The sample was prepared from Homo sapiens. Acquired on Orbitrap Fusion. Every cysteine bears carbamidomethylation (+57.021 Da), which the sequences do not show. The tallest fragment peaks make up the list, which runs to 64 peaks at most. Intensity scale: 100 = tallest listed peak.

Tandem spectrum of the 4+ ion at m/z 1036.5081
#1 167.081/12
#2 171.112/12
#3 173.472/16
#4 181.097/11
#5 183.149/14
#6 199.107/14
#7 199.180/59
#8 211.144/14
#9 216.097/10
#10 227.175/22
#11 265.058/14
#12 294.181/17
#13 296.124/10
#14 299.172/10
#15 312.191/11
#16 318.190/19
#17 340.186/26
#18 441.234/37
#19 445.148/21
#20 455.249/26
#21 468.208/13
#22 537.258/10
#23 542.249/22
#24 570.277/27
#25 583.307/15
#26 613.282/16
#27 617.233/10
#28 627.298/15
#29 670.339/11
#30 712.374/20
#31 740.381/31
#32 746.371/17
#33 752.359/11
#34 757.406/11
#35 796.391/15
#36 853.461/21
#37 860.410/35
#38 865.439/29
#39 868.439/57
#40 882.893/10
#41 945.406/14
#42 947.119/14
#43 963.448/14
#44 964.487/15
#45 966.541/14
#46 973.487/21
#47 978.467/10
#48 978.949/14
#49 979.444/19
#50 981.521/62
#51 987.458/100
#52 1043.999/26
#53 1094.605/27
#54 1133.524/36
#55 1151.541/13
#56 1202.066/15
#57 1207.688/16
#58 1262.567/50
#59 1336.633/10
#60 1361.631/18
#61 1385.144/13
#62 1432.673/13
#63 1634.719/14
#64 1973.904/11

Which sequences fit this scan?
IIPTLEEGLQLPS(+79.97)PTATSQLPLESDAVECLNYQHYK(+8.01)
ID confidence: confident, 98%
Not ruled out: -

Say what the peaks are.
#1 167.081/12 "n/a"
#2 171.112/12 "int(GL)"
#3 173.472/16 "n/a"
#4 181.097/11 "int(PT-H2O)"
#5 183.149/14 "int(IP-CO)"
#6 199.107/14 "int(PT)"
#7 199.180/59 "a2"
#8 211.144/14 "int(IP)"
#9 216.097/10 "int(SQ)"
#10 227.175/22 "b2"
#11 265.058/14 "int(PS(+79.97))"
#12 294.181/17 "int(IPT-H2O)"
#13 296.124/10 "n/a"
#14 299.172/10 "int(GLQ)"
#15 312.191/11 "int(IPT)"
#16 318.190/19 "y2"
#17 340.186/26 "int(PLE)"
#18 441.234/37 "int(PTLE)"
#19 445.148/21 "n/a"
#20 455.249/26 "y3"
#21 468.208/13 "n/a"
#22 537.258/10 "n/a"
#23 542.249/22 "int(PLESD)"
#24 570.277/27 "int(PTLEE)"
#25 583.307/15 "y4"
#26 613.282/16 "int(PLESDA)"
#27 617.233/10 "n/a"
#28 627.298/15 "int(PTLEEG)"
#29 670.339/11 "n/a"
#30 712.374/20 "n/a"
#31 740.381/31 "n/a"
#32 746.371/17 "y5"
#33 752.359/11 "n/a"
#34 757.406/11 "n/a"
#35 796.391/15 "n/a"
#36 853.461/21 "b8"
#37 860.410/35 "y6"
#38 865.439/29 "n/a"
#39 868.439/57 "n/a"
#40 882.893/10 "n/a"
#41 945.406/14 "n/a"
#42 947.119/14 "n/a"
#43 963.448/14 "n/a"
#44 964.487/15 "n/a"
#45 966.541/14 "b9"
#46 973.487/21 "y7"
#47 978.467/10 "n/a"
#48 978.949/14 "y16-NH3 2+"
#49 979.444/19 "y25 3+"
#50 981.521/62 "n/a"
#51 987.458/100 "y16 2+"
#52 1043.999/26 "y17 2+"
#53 1094.605/27 "b10"
#54 1133.524/36 "y8"
#55 1151.541/13 "y19 2+"
#56 1202.066/15 "y20 2+"
#57 1207.688/16 "b11"
#58 1262.567/50 "y9"
#59 1336.633/10 "y23 2+"
#60 1361.631/18 "y10"
#61 1385.144/13 "n/a"
#62 1432.673/13 "y11"
#63 1634.719/14 "y13"
#64 1973.904/11 "y16"

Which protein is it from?
Heterogeneous nuclear ribonucleoprotein K (HNRNPK, P61978), residues 104 to 139.

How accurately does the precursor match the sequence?
From the calculated m/z, 1036.5085, an error of -0.4 ppm follows.